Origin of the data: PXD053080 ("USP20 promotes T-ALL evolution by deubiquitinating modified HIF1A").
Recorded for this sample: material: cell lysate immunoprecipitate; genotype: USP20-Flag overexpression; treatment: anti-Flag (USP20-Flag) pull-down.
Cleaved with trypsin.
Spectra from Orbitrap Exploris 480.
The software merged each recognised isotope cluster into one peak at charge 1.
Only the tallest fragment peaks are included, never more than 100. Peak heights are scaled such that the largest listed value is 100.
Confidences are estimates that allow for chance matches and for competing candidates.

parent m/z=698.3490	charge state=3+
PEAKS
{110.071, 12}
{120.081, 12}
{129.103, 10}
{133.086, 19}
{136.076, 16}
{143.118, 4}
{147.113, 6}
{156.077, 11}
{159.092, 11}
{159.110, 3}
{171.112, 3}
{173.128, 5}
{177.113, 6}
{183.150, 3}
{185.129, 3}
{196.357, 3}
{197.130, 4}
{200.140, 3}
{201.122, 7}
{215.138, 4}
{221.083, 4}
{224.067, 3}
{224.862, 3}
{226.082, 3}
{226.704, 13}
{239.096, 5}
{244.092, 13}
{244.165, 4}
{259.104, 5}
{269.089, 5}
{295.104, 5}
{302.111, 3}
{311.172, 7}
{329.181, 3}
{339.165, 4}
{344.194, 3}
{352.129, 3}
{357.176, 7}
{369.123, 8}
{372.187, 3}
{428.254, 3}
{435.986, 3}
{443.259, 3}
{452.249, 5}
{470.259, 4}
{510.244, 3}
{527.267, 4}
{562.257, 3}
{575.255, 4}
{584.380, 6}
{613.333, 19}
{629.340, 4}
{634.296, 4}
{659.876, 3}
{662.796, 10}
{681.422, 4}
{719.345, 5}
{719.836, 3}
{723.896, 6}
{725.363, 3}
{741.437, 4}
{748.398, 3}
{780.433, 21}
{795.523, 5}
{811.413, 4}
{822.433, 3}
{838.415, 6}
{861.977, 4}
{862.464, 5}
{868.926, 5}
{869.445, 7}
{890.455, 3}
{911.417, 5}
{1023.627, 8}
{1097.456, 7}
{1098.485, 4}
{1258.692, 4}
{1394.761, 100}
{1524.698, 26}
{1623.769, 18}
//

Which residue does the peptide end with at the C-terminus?
Histidine, i.e. H.

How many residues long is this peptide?
19 amino acid residues.

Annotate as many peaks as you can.
1524.70 (y14), 1623.77 (y15), 136.08 (Y immonium), 244.09 (b2), 110.07 (H immonium), 120.08 (F immonium), 156.08 (y1), 662.80 (y12^2), 357.18 (b3), 1097.46 (y9), 868.93 (y16^2), 719.35 (y13^2), 452.25 (b4-H2O), 470.26 (b4), 339.17 (b3-H2O), 634.30 (y11^2), 329.18 (a3), 226.08 (b2-H2O)

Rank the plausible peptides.
ENILVSLGAVGEGFHNYHH - 0.90